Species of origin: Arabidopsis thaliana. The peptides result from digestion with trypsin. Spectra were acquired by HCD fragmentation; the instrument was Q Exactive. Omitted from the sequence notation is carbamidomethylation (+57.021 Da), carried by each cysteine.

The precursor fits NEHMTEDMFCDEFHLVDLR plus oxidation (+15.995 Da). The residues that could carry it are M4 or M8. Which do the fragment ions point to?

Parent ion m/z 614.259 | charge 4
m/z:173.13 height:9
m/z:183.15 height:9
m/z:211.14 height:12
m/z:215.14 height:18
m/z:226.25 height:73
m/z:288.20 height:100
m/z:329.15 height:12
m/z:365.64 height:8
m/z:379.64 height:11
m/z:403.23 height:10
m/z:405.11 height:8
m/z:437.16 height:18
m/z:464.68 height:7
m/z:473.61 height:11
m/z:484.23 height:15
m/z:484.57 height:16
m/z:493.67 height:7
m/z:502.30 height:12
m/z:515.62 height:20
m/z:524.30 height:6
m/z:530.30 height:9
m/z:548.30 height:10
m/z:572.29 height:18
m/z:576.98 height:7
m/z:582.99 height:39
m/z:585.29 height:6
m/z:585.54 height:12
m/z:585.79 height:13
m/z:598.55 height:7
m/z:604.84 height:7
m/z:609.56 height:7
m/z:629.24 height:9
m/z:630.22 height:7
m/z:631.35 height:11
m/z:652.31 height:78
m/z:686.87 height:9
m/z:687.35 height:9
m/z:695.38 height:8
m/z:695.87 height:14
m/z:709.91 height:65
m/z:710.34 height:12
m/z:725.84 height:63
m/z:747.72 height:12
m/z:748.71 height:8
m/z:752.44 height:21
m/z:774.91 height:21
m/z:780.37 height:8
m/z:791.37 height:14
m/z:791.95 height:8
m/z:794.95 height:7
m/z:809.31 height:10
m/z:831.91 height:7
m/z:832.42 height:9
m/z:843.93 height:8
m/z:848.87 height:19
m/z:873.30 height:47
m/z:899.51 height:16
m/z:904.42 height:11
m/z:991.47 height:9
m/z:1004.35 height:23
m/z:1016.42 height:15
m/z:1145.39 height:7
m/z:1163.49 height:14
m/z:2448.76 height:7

Ion(s) b7++ at 437.16, y13++ at 848.87 and b7 at 873.30: match for M4, no match for M8. The modification is placed on M4, which gives NEHM[Oxidation]TEDMFCDEFHLVDLR.

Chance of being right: 0.99
Marked peaks:
- 288.20: y2
- 652.31: y10++
- 725.84: y11++
- 873.30: b7
- 1004.35: b8
- 752.44: y6
- 848.87: y13++
- 572.29: y9++
- 437.16: b7++
- 899.51: y7
- 484.57: y11+++ iso1
- 484.23: y11+++
- 791.37: y12++
- 502.30: y4
- 379.64: b6++
- 809.31: b7-CH4SO
- 403.23: y3
- 629.24: b5
- 405.11: int(CDE)
- 493.67: b8-H2O++